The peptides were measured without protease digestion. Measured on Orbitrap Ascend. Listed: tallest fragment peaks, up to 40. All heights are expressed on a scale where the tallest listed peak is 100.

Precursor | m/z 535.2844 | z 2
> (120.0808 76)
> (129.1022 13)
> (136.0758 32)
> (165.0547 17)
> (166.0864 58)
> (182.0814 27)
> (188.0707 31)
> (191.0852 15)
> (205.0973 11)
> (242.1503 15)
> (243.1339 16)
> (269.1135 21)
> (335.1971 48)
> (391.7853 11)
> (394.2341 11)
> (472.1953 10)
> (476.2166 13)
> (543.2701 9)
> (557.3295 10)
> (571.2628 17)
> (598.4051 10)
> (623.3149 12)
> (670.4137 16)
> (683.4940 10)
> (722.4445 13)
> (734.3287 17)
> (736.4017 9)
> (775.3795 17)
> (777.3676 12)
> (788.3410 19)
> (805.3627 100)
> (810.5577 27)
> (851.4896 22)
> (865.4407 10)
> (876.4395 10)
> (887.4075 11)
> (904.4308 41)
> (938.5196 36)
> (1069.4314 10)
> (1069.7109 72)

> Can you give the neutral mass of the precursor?
By the relation M = (m/z − 1.00728) × 2, M is 1068.554 Da.

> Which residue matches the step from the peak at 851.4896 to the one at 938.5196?
Observed difference: 87.0300. Matching residue: serine (S). Residue mass: 87.0320.

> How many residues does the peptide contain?
The peptide has 9 residues.

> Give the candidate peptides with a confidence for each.
* MSELKVLSY (firm)

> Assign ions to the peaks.
ion	m/z
immonium Y	136.08
y1	182.08
a2	191.09
y2	269.11
y6	722.44
y7	851.49
y8	938.52

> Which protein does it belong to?
Mast/stem cell growth factor receptor Kit (KIT, P10721), residues 638 to 646.